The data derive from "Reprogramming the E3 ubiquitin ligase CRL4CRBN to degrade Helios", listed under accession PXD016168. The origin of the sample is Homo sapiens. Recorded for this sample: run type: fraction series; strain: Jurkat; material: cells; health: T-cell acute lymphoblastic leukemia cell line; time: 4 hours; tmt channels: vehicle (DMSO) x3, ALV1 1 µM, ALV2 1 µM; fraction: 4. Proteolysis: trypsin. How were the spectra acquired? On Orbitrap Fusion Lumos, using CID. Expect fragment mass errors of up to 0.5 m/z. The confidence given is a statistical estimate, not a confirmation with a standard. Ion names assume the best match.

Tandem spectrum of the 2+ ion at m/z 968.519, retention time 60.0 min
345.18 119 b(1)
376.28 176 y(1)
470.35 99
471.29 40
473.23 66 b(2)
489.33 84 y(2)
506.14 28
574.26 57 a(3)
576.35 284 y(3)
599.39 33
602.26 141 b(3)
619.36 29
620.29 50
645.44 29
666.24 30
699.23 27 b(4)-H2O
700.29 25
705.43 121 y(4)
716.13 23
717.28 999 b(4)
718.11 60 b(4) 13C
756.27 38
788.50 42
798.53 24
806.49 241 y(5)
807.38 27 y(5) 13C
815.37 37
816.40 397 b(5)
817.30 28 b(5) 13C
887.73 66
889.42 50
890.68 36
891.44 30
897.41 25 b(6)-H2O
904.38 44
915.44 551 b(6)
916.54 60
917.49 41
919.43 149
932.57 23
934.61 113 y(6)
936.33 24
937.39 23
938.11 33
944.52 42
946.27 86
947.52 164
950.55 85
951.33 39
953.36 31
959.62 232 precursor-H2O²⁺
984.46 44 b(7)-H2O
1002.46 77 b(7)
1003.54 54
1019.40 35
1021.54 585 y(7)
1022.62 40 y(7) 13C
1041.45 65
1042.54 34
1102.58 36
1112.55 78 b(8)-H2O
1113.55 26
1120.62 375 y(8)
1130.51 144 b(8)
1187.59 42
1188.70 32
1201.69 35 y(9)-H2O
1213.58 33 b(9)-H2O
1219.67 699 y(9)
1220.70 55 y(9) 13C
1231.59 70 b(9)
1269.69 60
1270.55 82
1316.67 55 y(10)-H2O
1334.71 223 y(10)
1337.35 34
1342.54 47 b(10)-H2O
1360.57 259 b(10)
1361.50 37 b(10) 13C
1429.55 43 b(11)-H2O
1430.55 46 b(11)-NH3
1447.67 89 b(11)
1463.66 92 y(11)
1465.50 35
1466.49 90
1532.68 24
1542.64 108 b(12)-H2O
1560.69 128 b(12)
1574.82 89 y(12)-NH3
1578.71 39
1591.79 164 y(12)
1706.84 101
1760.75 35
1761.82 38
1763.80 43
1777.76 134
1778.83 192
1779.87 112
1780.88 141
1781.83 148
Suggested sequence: (tmt)-DQEDVVSQTESLK(tmt) 0.99
Modified residues: a TMT 6/10/11-plex tag on the N-terminus and a TMT 6/10/11-plex tag on K13; Formula: C76[13C]8H140N18[15N]2O31; Theoretical neutral mass: 1935.0202 Da; Share of listed intensity explained: 70%; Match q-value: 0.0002; Protein match: Msx2-interacting protein (SPEN, Q96T58); Location: 3584-3596; Species: Homo sapiens; Observed mass: 1935.023 Da